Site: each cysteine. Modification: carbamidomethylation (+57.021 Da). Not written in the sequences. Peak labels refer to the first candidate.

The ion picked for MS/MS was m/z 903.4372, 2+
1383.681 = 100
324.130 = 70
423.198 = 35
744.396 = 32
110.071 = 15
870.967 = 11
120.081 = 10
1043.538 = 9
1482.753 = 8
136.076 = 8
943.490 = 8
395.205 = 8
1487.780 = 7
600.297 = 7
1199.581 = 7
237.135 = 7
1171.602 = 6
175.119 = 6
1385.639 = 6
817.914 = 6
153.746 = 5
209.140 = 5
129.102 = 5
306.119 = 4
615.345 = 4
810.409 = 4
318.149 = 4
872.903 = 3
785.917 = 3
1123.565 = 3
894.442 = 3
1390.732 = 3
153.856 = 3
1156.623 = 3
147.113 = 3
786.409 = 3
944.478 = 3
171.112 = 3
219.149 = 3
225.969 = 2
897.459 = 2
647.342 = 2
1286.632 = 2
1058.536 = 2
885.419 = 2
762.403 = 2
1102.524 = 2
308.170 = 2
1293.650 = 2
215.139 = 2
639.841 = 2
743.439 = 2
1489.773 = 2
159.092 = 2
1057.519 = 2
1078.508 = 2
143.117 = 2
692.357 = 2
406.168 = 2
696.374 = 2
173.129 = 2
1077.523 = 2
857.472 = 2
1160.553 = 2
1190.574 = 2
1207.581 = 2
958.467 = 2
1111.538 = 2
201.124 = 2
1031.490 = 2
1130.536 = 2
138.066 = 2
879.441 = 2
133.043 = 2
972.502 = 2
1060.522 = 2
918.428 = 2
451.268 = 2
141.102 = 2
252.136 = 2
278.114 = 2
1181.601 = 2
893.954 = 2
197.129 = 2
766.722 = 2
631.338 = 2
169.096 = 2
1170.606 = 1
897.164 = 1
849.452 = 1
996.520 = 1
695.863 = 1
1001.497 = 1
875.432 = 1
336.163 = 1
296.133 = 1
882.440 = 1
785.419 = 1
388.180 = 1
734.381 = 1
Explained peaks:
y1	175.119
y3	451.268
y7	943.490
y9	1171.602
y10	1286.632
y11	1383.681
y12	1482.753
y13++	810.409
b3	324.130
b4	423.198
b3-H2O	306.119
a3	296.133
a4	395.205
p-H2O++	894.442
internal VP	197.129
internal HV-CO	209.140
internal HV	237.135
internal AHV	308.170
Imm-H	110.071
Imm-Y	136.076
Peptide candidates:
  DAHVPDLDSYLELYR, probability 99%
Mods: none; Molecular formula: C81H120N20O27; Theoretical neutral mass: 1804.8632 Da; Share of listed intensity explained: 55%; Bonds covered: 8 of 14; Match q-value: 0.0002; Measured neutral mass: 1804.860 Da; Order taken from the database: D1-A2, L7-D8, S9-E12, L13-Y14

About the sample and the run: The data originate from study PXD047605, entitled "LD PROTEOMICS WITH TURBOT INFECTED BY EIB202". Source species: Scophthalmus maximus. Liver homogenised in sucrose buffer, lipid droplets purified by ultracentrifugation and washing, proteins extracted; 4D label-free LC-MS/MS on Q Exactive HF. Experimental condition: material: liver lipid droplets; time: 48 hours post-injection; treatment: PBS injection (control). Proteolysis was carried out with trypsin. Instrument = Q Exactive HF; fragmentation = HCD.